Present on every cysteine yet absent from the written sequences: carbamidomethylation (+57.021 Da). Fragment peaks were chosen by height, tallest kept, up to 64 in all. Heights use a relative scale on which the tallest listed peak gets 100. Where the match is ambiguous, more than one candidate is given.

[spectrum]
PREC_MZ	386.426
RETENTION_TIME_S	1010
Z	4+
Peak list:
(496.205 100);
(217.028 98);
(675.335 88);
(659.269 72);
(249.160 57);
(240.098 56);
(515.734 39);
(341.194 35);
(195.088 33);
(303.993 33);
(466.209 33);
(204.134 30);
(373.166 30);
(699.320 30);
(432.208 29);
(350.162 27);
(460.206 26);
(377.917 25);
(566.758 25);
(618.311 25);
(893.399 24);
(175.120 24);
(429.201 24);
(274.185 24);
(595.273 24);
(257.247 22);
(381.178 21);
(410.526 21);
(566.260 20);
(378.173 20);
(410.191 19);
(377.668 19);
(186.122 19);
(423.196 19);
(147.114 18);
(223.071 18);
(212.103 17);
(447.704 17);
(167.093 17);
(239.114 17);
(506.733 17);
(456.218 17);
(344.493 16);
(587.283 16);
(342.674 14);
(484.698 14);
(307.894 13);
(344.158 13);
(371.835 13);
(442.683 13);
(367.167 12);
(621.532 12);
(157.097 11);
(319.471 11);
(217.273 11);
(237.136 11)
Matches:
* EQGPTHGHGWDHGK (prob. 99%)
Intensity explained: 38%
Bond coverage: 10 of 13
Measured neutral mass: 1541.675 Da
Fragment ions: 147.11: y1, 204.13: y2, 341.19: y3, 456.22: y4, 699.32: y6, 350.16: y6(2+), 893.40: y8, 515.73: y9(2+), 344.16: y9(3+), 566.26: y10(2+), 410.19: y11(3+), 307.89: y11(4+), 429.20: y12(3+), 186.12: y2-H2O, 506.73: y9-H2O(2+), 240.10: b2-H2O, 496.21: b5-NH3, 442.68: b9-NH3(2+), 344.49: y9(3+) iso1, 410.53: y11(3+) iso1, 566.76: y10(2+) iso1

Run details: Source organism: Bos taurus. Sample conditions: material: testes parenchyma. Digestion protease: trypsin. Acquired on Q Exactive with HCD.